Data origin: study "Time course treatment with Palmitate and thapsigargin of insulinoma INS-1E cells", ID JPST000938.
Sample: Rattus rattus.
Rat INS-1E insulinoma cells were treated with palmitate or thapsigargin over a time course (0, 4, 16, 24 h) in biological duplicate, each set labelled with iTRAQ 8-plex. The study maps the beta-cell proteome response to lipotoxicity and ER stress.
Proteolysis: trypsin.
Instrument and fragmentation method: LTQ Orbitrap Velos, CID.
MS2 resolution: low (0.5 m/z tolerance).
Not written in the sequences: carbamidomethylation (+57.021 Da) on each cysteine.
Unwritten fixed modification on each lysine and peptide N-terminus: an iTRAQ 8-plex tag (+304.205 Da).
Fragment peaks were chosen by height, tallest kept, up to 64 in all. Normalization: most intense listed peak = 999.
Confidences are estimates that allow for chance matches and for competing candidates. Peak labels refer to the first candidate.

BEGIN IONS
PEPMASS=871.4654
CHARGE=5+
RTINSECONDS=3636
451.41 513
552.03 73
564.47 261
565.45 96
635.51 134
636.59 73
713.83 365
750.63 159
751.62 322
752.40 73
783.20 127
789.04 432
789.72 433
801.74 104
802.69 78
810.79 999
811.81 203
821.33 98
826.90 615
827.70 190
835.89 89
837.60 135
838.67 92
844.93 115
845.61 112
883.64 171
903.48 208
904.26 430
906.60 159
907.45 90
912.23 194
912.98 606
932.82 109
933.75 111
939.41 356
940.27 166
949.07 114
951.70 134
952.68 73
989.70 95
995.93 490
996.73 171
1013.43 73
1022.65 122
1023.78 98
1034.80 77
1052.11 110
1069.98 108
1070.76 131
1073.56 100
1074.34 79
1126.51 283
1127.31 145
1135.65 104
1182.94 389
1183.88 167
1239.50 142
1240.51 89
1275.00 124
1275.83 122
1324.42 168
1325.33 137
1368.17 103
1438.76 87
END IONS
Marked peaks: y1 at 451.41 | y2 at 564.47 | y3 at 635.51 | y4 at 750.63 | y5 at 837.60 | y6 at 951.70 | y7 at 1022.65 | y8 at 1135.65 | y13++ at 810.79 | y15++ at 903.48 | y16++ at 939.41 | y17++ at 995.93 | b6++ at 552.03 | b10++ at 932.82 | b11++ at 989.70 | b14++ at 1182.94 | b15++ at 1239.50 | b16++ at 1275.00 | b17++ at 1324.42 | b18++ at 1368.17 | y2 isotope at 565.45 | y3 isotope at 636.59 | y5 isotope at 838.67 | y6 isotope at 952.68 | y7 isotope at 1023.78
Match: DM(+15.99)LM(+15.99)QFVTKENCLILAVSPANSDLANSDALK, probability 0.99
Mods: oxidation on M2 and oxidation on M4; Calculated monoisotopic mass: 4352.2834 Da; Error: +1.7 ppm; Share of listed intensity explained: 42%; Bond coverage: 16 of 30